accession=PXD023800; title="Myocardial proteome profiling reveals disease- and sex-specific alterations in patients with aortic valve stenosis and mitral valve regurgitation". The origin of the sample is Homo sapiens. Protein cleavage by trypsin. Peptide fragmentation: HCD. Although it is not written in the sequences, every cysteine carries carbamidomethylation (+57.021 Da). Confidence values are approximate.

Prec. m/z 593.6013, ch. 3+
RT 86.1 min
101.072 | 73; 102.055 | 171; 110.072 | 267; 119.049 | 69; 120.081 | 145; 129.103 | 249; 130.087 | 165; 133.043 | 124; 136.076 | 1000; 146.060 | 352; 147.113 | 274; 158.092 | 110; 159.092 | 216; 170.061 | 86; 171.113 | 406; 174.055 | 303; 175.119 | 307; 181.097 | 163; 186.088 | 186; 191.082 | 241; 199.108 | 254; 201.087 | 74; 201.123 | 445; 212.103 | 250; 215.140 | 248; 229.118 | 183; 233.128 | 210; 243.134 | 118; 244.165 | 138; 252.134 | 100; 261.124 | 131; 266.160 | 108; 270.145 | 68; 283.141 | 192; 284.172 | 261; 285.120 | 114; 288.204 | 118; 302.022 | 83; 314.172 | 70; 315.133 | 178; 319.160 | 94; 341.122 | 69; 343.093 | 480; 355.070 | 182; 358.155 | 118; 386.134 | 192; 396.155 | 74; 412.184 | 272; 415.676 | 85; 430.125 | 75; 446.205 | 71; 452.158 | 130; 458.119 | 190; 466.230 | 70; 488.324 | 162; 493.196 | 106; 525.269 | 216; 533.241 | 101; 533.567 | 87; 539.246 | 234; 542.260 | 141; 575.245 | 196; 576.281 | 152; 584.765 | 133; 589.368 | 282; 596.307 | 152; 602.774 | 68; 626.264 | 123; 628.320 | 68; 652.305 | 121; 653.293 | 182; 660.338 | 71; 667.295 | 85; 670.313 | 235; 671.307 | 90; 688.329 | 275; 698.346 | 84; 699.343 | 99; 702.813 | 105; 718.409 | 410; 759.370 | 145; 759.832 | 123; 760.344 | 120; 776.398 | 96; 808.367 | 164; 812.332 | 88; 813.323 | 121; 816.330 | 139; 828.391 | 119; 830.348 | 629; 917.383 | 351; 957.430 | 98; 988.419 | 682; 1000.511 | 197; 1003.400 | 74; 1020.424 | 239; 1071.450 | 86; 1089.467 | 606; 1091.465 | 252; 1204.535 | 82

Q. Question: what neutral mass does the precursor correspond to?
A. Taking the proton mass 1.00728 off the m/z and then multiplying by 3 gives 1777.782 Da.

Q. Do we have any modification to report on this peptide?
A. Yes, it bears oxidation to kynurenine on W8.

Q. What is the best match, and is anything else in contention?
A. YPNAELAW(+3.99)CQEEHK (highly likely, 90%)

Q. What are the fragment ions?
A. {"imm(Q)": 101.072, "imm(E)": 102.055, "imm(H)": 110.072, "y1-H2O": 129.103, "y1-NH3": 130.087, "imm(C(cam))": 133.043, "imm(Y)": 136.076, "y1": 147.113, "imm(W)": 159.092, "a2": 233.128, "b2": 261.124, "y2-H2O": 266.160, "PNA internal": 283.141, "y2": 284.172, "AEL internal": 314.172, "NAE internal": 315.133, "PNAE internal": 412.184, "y6(2+)": 415.676, "b4": 446.205, "PNAEL internal": 525.269, "y13(3+)": 539.246, "y4": 542.260, "b5": 575.245, "PNAELA internal": 596.307, "y9(2+)": 602.774, "y5-H2O": 652.305, "y5-NH3": 653.293, "a6": 660.338, "y10(2+)": 667.295, "y5": 670.313, "b6-NH3": 671.307, "b6": 688.329, "y11(2+)": 702.813, "b7": 759.370, "y12(2+)": 759.832, "y13(2+)": 808.367, "y6-H2O": 812.332, "y6-NH3": 813.323, "y6": 830.348, "y7-NH3": 1003.400, "y7": 1020.424, "y8": 1091.465, "y9": 1204.535}